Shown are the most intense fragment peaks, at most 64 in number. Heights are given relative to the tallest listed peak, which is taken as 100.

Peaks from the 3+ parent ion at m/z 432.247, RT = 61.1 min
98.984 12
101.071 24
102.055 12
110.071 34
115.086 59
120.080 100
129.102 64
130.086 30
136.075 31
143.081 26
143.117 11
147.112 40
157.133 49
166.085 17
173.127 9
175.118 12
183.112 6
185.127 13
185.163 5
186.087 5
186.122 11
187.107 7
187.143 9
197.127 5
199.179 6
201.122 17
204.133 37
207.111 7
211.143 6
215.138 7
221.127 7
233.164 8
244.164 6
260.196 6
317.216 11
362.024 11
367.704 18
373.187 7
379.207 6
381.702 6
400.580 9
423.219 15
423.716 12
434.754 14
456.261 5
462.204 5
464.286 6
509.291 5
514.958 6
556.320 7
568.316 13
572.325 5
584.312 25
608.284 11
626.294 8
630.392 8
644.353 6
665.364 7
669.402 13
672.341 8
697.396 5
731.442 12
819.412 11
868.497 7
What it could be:
1. AAQGVHGPLFIGK - 0.99
Modified residues: none | Formula: C60H95N17O15 | Intensity explained: 52% | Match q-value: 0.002 | Stretches of unproven order: Q3-V5, G7-L9
Explained peaks: 101.071 Imm-Q, 110.071 Imm-H, 115.086 a2, 120.080 Imm-F, 129.102 y1-H2O, 130.086 y1-NH3, 143.081 b2, 147.112 y1, 186.087 internal QG, 186.122 y2-H2O, 187.107 y2-NH3, 204.133 y2, 211.143 internal PL, 317.216 y3, 434.754 y8 2+, 464.286 y4, 568.316 y11-NH3 2+, 731.442 y7, 868.497 y8

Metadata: Recorded for this sample: organism: Homo sapiens; material: dental calculus (archaeological). Proteins were cut into peptides with trypsin. Precursors were fragmented using HCD; instrument: Q Exactive Plus.